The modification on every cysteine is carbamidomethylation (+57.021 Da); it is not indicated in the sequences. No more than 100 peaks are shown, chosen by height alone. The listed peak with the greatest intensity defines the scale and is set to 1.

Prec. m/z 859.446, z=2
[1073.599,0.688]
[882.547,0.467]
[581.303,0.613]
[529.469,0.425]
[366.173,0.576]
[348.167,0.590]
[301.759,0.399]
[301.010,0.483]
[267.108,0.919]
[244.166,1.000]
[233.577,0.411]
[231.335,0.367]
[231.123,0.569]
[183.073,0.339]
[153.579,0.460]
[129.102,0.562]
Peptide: SKHEVVAQTVTFM[Oxidation]PK
How sure: 60%
Precursor neutral mass: 1716.877 Da
Ion assignments:
- y1-H2O, 129.102
- y2, 244.166
- b5, 581.303
- y10-CH4SO, 1073.599

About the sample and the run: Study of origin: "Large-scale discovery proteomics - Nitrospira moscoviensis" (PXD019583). The sample under study is from Nitrospira moscoviensis. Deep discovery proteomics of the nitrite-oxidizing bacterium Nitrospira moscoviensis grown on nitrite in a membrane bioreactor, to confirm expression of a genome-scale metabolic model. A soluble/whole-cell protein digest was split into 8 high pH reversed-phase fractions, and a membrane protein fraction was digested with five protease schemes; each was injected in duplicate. Sample conditions: run type: fraction series; strain: M-1; genome: NZ_CP011801.1; material: cells; medium: NOB mineral salts medium with nitrite; setting: membrane bioreactor, steady state; extract: soluble protein fraction, high pH reversed-phase fractionated; fraction: high pH fraction 6. Peptides were produced with trypsin as the protease. The experiment used Q Exactive as its mass spectrometer.